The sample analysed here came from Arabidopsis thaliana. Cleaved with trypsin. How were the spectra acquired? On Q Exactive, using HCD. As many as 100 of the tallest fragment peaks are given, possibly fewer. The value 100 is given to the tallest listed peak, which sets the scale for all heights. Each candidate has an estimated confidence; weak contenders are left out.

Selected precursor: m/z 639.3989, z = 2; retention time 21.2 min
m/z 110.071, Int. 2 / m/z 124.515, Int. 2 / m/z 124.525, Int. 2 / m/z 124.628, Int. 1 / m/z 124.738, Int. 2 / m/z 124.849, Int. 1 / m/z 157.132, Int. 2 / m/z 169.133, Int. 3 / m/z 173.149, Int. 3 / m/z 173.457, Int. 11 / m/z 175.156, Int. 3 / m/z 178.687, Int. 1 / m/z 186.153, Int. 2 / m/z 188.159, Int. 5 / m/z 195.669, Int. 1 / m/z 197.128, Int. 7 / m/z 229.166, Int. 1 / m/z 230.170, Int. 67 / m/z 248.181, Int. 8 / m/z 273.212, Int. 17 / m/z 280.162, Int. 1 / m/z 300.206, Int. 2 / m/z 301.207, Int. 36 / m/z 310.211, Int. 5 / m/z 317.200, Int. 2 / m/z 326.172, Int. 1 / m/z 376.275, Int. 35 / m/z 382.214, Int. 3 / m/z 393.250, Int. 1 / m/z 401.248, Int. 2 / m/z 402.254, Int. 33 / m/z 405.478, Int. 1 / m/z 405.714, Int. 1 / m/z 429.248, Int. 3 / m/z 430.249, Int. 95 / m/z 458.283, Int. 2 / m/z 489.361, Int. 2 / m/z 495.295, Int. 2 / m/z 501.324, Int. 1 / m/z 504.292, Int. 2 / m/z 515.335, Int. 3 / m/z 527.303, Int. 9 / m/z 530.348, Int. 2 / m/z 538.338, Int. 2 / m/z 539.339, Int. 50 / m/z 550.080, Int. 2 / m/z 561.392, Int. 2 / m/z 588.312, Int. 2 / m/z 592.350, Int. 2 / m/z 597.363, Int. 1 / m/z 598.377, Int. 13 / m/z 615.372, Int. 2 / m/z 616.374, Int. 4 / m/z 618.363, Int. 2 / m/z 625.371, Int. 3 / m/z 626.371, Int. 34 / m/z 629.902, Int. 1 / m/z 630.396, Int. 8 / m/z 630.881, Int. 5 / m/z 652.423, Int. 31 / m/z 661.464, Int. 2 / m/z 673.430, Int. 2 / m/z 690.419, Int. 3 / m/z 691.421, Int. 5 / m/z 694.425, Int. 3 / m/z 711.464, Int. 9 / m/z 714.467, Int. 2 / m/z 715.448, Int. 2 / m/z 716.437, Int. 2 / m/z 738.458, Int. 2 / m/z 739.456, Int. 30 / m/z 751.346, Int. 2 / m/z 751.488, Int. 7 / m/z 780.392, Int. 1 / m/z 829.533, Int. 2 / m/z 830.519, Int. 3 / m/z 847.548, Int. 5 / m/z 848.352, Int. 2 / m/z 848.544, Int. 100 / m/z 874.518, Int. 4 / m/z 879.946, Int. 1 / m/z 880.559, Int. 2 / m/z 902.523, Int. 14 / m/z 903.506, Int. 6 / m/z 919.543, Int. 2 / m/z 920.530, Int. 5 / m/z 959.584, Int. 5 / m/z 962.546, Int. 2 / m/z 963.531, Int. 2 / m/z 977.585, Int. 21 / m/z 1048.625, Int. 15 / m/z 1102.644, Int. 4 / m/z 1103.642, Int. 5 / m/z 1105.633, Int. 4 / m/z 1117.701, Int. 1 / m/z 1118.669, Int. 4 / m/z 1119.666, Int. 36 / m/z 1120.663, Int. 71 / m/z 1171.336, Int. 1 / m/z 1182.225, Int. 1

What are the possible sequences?
- (tmt)-AEPVIYK(tmt)	confident, 99%

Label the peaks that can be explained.
376.28 is y1, 539.34 is y2, 652.42 is y3, 751.49 is y4, 848.54 is y5, 977.59 is y6, 301.21 is b1, 430.25 is b2, 527.30 is b3, 626.37 is b4, 739.46 is b5, 902.52 is b6, 959.58 is y6-H2O, 273.21 is a1, 402.25 is a2, 598.38 is a4, 711.46 is a5, 874.52 is a6, 630.40 is precursor-H2O++, 630.88 is precursor-NH3++, 169.13 is internal PV-CO, 197.13 is internal PV, 310.21 is internal PVI, 326.17 is internal EPV, 230.17 is tag ion

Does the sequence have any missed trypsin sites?
Zero.